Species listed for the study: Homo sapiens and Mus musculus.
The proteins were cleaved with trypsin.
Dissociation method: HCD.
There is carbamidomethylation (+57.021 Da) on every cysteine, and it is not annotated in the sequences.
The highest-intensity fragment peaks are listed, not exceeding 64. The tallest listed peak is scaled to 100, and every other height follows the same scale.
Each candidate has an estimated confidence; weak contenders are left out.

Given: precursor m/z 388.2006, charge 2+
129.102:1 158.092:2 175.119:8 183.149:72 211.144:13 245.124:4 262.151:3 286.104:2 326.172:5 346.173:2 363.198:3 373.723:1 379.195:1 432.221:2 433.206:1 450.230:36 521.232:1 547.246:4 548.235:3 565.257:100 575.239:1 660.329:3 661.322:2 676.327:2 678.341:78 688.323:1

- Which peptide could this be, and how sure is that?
  PLDSTSR [confident]

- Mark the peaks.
  y1-NH3 = 158.092, y1 = 175.119, a2 = 183.149, b2 = 211.144, y2-NH3 = 245.124, y2 = 262.151, b3 = 326.172, y3-NH3 = 346.173, y3 = 363.198, prec-H2O++ = 379.195, y4-H2O = 432.221, y4-NH3 = 433.206, y4 = 450.230, y5-H2O = 547.246, y5-NH3 = 548.235, y5 = 565.257, y6-H2O = 660.329, y6 = 678.341

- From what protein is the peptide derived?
  ATP synthase F(1) complex subunit beta, mitochondrial (ATP5F1B, P06576, Homo sapiens), residues 400 to 406; number of other genes with the same peptide: 1.

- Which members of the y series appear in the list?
  y1, y2, y3, y4, y5 and y6.